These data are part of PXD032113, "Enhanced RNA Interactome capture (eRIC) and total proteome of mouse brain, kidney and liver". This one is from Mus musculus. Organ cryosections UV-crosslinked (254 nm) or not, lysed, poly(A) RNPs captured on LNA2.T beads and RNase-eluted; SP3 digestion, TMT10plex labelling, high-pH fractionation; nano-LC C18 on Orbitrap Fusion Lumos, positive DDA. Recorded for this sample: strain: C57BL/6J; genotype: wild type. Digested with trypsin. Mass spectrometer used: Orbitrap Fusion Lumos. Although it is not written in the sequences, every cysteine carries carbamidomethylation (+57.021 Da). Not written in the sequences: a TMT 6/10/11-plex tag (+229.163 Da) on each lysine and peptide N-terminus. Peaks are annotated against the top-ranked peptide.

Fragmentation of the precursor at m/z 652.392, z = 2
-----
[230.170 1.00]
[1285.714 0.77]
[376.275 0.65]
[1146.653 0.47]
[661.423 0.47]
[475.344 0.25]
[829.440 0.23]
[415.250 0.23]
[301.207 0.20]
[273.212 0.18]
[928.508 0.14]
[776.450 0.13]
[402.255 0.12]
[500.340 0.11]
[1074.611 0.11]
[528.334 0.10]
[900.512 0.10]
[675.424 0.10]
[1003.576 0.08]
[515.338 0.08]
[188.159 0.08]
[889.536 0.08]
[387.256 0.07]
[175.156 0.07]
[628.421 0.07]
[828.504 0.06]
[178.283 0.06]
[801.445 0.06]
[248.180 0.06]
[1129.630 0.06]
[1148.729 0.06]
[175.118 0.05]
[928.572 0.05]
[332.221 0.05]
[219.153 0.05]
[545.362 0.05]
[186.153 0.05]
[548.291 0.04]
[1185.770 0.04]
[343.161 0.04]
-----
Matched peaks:
- 230.170: intact tag
- 273.212: a1
- 301.207: b1
- 343.161: internal NID
- 376.275: y1
- 387.256: a2
- 415.250: b2
- 475.344: y2
- 500.340: a3
- 528.334: b3
- 661.423: y3
- 776.450: y4
- 801.445: a5
- 829.440: b5
- 889.536: y5
- 900.512: a6
- 928.508: b6
- 1003.576: y6
Proposed peptide: ANIDWVK (0.99)
PTMs: only the fixed ones
Explained intensity: 62%
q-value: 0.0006
Source protein: Aminopeptidase N (Anpep, P97449)
Protein's organism: Mus musculus
Order taken from the database: none